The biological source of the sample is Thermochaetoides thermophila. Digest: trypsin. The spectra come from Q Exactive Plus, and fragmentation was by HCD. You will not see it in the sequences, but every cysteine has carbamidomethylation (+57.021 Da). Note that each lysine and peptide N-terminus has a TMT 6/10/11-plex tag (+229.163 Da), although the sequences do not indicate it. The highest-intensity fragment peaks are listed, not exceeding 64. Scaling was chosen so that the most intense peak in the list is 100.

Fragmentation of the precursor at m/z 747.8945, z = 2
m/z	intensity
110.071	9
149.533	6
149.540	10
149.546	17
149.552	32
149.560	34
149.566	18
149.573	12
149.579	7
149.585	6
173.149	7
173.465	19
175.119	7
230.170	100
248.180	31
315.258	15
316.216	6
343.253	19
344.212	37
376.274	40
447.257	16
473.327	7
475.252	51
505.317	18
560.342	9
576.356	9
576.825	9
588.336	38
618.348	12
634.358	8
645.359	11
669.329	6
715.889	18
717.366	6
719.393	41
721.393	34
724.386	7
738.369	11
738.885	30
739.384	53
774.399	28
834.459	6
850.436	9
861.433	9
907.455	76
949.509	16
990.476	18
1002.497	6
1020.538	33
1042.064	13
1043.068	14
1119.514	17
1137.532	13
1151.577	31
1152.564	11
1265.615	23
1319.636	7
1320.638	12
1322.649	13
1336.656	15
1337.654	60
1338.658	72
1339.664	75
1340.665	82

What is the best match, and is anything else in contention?
NMIGESEEK
Probability: 99%

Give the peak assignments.
230.170 -> cleaved tag; 907.455 -> y6; 739.384 -> p-NH3++; 475.252 -> b2; 376.274 -> y1; 588.336 -> b3; 344.212 -> b1; 721.393 -> y4; 1020.538 -> y7; 1151.577 -> y8; 738.885 -> p-H2O++; 774.399 -> b5; 505.317 -> y2; 990.476 -> b7; 1119.514 -> b8; 447.257 -> a2; 645.359 -> b4; 850.436 -> y5; 861.433 -> b6; 560.342 -> a3; 634.358 -> y3; 316.216 -> a1

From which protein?
Putative rho1 guanine nucleotide exchange factor (CTHT_0013450, G0S1F9, Chaetomium thermophilum), residues 1109 to 1117.

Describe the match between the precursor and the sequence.
Theoretical m/z 747.8973; mass error -3.8 ppm.

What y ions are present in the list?
y1, y2, y3, y4, y5, y6, y7 and y8.